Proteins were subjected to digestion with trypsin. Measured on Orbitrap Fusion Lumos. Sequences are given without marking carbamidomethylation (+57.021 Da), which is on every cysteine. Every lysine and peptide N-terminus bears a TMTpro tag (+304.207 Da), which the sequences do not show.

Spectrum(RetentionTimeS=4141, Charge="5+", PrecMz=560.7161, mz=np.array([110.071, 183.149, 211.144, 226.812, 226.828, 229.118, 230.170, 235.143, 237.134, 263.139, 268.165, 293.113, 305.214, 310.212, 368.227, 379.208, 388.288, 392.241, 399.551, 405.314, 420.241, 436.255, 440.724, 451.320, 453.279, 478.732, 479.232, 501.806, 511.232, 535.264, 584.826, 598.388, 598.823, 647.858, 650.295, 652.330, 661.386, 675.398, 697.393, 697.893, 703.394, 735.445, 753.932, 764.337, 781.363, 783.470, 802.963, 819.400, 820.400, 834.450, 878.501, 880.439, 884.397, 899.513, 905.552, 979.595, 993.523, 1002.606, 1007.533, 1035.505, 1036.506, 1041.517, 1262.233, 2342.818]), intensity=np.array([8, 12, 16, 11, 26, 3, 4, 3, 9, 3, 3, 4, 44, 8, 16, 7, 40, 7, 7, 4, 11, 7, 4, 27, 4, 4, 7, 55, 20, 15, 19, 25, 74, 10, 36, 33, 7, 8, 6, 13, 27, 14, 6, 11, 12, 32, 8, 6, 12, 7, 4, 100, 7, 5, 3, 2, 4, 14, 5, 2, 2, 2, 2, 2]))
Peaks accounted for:
y1+ +K	451.320
y2+ +F	598.388
y3+ +H	735.445
y3++	368.227
y5+ +GL	905.552
y5++	453.279
y6+ +P	1002.606
y6++	501.806
y8++ +YE	647.858
y9++ +V	697.393
y10++ +L	753.932
b1+ +D	420.241
b2+ +D	535.264
b3+ +D	650.295
b4+ +N	764.337
b5++ +K	598.823
int. PGL	268.165
int. PLV	310.212
imm(H)	110.071
cleaved tag	305.214
Best match: DDDNKPLVYEPGLHFK
Assignment confidence: 99%
Elemental formula: C110[13C]21H202N24[15N]6O36 | Theoretical neutral mass: 2798.5425 Da | Precursor mass error: +0.6 ppm | Share of listed intensity explained: 43% | Backbone bonds with an ion: 13 of 15 | Neutral mass: 2798.544 Da